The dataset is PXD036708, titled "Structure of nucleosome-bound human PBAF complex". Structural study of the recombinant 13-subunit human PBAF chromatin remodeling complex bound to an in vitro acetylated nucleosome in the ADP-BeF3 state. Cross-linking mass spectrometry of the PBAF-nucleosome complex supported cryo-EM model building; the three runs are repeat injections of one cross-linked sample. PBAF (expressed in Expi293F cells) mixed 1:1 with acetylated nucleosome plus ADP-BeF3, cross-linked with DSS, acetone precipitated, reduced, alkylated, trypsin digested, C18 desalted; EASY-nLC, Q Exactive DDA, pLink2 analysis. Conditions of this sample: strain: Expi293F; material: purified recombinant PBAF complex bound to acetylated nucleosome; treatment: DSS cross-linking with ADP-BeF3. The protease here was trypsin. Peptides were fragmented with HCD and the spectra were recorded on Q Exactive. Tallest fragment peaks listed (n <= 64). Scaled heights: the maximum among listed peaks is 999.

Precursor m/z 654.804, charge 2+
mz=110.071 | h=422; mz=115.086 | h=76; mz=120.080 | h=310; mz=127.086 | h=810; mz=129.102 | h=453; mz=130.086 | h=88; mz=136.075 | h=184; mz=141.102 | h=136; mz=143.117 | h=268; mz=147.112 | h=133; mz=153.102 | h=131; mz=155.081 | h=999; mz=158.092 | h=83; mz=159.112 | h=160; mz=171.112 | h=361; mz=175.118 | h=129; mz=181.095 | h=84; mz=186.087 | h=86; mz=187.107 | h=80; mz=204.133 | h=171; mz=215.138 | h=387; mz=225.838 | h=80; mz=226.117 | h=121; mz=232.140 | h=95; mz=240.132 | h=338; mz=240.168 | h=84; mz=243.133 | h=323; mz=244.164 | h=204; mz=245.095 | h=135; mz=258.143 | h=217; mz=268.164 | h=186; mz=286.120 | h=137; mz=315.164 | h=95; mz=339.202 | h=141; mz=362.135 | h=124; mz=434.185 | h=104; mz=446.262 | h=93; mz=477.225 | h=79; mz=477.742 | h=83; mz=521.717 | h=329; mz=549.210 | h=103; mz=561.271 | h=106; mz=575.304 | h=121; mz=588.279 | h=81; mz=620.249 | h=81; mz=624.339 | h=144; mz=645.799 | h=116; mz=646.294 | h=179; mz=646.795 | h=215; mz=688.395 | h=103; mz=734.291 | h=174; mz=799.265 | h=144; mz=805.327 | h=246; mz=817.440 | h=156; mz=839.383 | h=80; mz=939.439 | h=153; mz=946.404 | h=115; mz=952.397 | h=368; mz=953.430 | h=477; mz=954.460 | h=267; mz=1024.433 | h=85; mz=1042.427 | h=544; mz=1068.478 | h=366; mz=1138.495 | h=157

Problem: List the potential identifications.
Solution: VASVFANADKGDD - 0.99

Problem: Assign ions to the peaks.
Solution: 120.080 (imm F) | 143.117 (a2) | 153.102 (b2-H2O) | 171.112 (b2) | 240.132 (b3-H2O) | 258.143 (b3) | 315.164 (internal ADK) | 339.202 (b4-H2O) | 434.185 (y4) | 549.210 (y5) | 588.279 (b12++) | 620.249 (y6) | 645.799 (precursor-H2O++) | 646.294 (precursor-NH3++) | 646.795 (precursor-NH3++ isotope) | 734.291 (y7) | 805.327 (y8) | 952.397 (y9) | 1138.495 (y11)